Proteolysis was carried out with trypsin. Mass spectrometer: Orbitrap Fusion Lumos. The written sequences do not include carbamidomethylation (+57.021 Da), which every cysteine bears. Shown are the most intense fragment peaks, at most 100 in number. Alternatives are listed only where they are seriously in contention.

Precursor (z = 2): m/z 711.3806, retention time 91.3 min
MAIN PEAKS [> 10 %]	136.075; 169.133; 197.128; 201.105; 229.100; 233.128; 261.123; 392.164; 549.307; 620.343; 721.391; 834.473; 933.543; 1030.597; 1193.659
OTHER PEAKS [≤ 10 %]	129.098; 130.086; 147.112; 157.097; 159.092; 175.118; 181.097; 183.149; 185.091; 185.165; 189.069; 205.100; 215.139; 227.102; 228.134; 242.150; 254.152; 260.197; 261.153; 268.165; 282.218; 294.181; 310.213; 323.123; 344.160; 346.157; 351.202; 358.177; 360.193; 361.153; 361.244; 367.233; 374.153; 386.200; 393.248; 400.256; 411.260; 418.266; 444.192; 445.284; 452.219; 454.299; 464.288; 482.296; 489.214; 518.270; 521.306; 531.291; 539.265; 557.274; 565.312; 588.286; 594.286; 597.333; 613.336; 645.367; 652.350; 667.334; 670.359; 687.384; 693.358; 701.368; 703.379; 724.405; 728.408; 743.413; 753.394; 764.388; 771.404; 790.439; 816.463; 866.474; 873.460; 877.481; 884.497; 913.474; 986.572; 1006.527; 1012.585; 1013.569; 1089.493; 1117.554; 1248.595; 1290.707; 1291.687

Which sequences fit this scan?
MPYPVITAMGTLK (confidence 0.99)

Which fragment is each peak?
y1-NH3 130.086 | imm. Y 136.075 | y1 147.112 | int PV-CO 169.133 | int MG 189.069 | int PV 197.128 | a2 201.105 | int IT 215.139 | b2 229.100 | int PY-CO 233.128 | y2 260.197 | int PY 261.123 | int PVI 310.213 | int PYP 358.177 | int YPV 360.193 | int TAMG 361.153 | y3 361.244 | b3-H2O 374.153 | b3 392.164 | y4-H2O 400.256 | int PVIT 411.260 | y4 418.266 | int PVITA 482.296 | b4 489.214 | y5-H2O 531.291 | y5 549.307 | b5 588.286 | y11++ 597.333 | int PVITAM 613.336 | y6 620.343 | b6 701.368 | y7-H2O 703.379 | y7 721.391 | y8-H2O 816.463 | y8 834.473 | b8 873.460 | y9 933.543 | y10-H2O 1012.585 | y10-NH3 1013.569 | y10 1030.597 | y11 1193.659 | y12 1290.707

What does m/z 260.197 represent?
It is y2 at m/z 260.197: the last 2 residues (LK), charge 1+.

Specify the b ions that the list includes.
b2, b3, b4, b5, b6 and b8.

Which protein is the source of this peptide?
fumarate hydratase (g.31433, A0A1B6FTT5, Cuerna arida), residues 82 to 94; the same sequence is also encoded elsewhere (other genes: 2).